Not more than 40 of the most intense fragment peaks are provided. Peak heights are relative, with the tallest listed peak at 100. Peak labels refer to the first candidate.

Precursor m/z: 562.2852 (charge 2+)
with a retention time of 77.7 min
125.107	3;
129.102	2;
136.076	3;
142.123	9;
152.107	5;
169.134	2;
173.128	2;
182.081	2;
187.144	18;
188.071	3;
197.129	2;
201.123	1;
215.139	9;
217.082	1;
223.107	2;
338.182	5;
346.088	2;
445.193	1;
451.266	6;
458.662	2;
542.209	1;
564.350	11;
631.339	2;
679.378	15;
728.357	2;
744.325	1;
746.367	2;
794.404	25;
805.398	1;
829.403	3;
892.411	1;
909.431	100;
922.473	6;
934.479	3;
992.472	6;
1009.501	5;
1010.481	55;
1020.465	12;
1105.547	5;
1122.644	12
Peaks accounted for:
182.081,y1
338.182,y2
451.266,y3
564.350,y4
679.378,y5
794.404,y6
909.431,y7
1010.481,y8
215.139,b2
445.193,b4
892.411,y7-17
992.472,y8-18
197.129,b2-18
542.209,b5-18
187.144,a2
217.082,internal TD
346.088,internal DDD
136.076,immonium Y
Plausible peptides:
#1 LTDDDLLRY - near certain, 99%
Modifications: none
Elemental formula: C49H78N12O18
Monoisotopic mass: 1122.5557 Da
Error: +0.1 ppm
Matched intensity: 76%
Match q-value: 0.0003
Protein's organism: Homo sapiens
Stretches of unproven order: none

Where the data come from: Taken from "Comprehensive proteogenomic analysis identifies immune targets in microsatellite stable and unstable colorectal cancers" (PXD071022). In terms of species, the sample is from Homo sapiens. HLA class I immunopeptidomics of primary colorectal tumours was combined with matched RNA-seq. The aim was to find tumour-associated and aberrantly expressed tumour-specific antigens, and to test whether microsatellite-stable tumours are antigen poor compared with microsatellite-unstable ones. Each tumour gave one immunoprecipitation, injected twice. Conditions of this sample: material: primary tumor tissue (colon); clinical group: colorectal adenocarcinoma; extract: HLA class I peptides (W6/32 immunoprecipitation). The samples were not digested with a protease. Tandem mass spectra were obtained on Orbitrap Ascend.